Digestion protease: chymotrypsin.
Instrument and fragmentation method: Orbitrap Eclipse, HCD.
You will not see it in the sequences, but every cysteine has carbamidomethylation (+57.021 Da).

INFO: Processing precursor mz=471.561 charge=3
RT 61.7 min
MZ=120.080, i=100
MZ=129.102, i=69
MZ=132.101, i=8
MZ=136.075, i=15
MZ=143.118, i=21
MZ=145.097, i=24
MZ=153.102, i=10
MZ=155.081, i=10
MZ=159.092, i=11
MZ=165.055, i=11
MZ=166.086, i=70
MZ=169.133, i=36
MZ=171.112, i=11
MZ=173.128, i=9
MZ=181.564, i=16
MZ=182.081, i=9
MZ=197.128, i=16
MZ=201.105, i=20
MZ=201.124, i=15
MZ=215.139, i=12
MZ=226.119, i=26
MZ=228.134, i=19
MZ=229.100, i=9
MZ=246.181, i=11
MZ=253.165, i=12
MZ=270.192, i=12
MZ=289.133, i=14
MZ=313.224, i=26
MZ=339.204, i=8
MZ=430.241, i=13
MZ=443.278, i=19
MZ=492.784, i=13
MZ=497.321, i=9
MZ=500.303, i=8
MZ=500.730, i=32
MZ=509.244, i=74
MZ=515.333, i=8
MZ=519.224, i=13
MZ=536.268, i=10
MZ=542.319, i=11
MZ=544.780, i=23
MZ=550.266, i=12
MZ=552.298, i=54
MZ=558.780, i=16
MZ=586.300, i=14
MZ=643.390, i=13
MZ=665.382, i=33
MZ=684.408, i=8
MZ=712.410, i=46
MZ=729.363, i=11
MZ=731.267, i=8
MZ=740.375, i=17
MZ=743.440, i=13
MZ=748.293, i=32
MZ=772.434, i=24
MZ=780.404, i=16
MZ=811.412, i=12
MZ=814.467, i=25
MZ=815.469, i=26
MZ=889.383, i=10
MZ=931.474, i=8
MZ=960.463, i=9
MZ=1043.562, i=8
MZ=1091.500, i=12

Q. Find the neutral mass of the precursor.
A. The calculation (m/z − 1.00728) × 3 returns 1411.661 Da.

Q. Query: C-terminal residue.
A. Phenylalanine [F].

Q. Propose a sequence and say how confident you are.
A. KCTENDIRVMF, confident, 99%

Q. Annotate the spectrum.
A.
m/z 120.08: Imm-F
m/z 166.09: y(1)+
m/z 289.13: b(2)+
m/z 500.30: int. IRVM
m/z 500.73: b(8)-NH3++
m/z 509.24: b(8)++
m/z 519.22: b(4)+
m/z 550.27: b(9)-NH3++
m/z 552.30: y(4)+
m/z 558.78: b(9)++
m/z 665.38: y(5)+
m/z 731.27: b(6)-NH3+
m/z 748.29: b(6)+
m/z 780.40: y(6)+